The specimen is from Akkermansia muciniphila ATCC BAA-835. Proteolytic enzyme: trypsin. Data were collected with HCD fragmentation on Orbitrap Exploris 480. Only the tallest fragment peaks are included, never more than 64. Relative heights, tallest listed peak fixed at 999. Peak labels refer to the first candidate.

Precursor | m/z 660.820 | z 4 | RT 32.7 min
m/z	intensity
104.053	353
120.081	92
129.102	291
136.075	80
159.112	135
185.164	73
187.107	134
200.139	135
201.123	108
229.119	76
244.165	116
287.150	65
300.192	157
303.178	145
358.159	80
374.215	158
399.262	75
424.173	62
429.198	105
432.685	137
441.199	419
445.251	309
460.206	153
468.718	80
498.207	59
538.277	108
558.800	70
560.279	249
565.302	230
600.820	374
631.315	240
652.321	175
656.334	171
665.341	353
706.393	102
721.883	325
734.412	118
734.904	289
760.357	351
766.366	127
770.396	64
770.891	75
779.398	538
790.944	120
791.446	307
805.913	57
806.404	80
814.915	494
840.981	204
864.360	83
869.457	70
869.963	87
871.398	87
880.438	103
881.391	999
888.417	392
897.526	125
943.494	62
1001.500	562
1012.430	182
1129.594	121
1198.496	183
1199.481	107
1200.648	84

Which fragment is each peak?
303.178 y3 +GAR
374.215 y4 +A
445.251 y5 +A
560.279 y6 +D
631.315 y7 +A
760.357 y8 +E
888.417 y9 +Q
1001.500 y10 +L
1129.594 y11 +K
565.302 y11++
600.820 y12++ +A
665.341 y13++ +E
721.883 y14++ +L
779.398 y15++ +D
814.915 y16++ +A
880.438 y17++ +M
538.277 b4
652.321 b5 +N
766.366 b6 +N
881.391 b7 +D
441.199 b7++
1012.430 b8 +M
1198.496 b10 +AD
871.398 y9-NH3
656.334 y13-H2O++
770.396 y15-H2O++
805.913 y16-H2O++
806.404 y16-NH3++
287.150 b2-NH3
864.360 b7-NH3
432.685 b7-NH3++
498.207 b8-NH3++
200.139 int. AK
201.123 int. DL-CO
229.119 int. DL
358.159 int. DLE
429.198 int. ADLE
104.053 M immonium
120.081 F immonium
136.075 Y immonium
770.891 y15-H2O++ iso1

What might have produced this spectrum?
FRYANNDMADLEAKLQEADAAGAR
Confidence in the match: 0.99
Could also be: n/a